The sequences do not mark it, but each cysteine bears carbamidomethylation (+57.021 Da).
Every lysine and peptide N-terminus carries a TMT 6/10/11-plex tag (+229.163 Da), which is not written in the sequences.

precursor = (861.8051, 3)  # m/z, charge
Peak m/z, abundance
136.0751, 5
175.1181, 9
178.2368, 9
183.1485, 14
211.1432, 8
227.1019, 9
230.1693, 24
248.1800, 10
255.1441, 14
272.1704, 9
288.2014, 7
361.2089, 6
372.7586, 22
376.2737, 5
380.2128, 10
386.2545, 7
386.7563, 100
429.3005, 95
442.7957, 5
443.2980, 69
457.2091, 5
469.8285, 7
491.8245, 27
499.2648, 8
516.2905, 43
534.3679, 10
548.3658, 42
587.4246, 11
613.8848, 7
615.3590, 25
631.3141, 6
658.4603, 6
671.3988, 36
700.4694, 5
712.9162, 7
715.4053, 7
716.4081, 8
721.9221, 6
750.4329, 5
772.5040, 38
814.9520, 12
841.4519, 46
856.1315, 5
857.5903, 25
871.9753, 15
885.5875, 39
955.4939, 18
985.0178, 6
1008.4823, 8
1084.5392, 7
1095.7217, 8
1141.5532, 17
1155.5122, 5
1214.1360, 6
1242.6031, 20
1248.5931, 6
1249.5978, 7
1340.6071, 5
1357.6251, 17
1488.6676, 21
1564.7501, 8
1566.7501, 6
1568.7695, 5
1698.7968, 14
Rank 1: KANIPIMDTGENPEVPFPR (confident)
Monoisotopic mass: 2582.3932 Da; Explained intensity: 74%; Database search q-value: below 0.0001; Order not fixed by the main ion series: P13-E14, P16-F17
Annotated peaks: y1 at 175.1181, y2 at 272.1704, y4 at 516.2905, y5 at 615.3590, y7 at 841.4519, y8 at 955.4939, y9 at 1084.5392, y10 at 1141.5532, y11 at 1242.6031, y12 at 1357.6251, y13 at 1488.6676, y15 at 1698.7968, b1 at 587.4246, b2 at 658.4603, b3 at 772.5040, b3(2+) at 386.7563, b4 at 885.5875, b4(2+) at 443.2980, b5(2+) at 491.8245, b6 at 1095.7217, b6(2+) at 548.3658, b7(2+) at 613.8848, b8(2+) at 671.3988, b9(2+) at 721.9221, b10(2+) at 750.4329, b11(2+) at 814.9520, b12(2+) at 871.9753, b14(2+) at 985.0178, y2-NH3 at 255.1441, y4-NH3 at 499.2648, y12-NH3 at 1340.6071, b9-H2O(2+) at 712.9162, a4 at 857.5903, prec-NH3(3+) at 856.1315, internal-IP-CO at 183.1485, internal-IP at 211.1432, internal-PE at 227.1019, internal-PIMD at 457.2091, cleaved tag at 230.1693

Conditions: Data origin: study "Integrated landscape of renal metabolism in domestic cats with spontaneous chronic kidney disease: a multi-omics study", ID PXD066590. Organism of origin: Felis catus. Conditions of this sample: material: kidney cortex. Protease: trypsin. MS instrument: Orbitrap Fusion Lumos.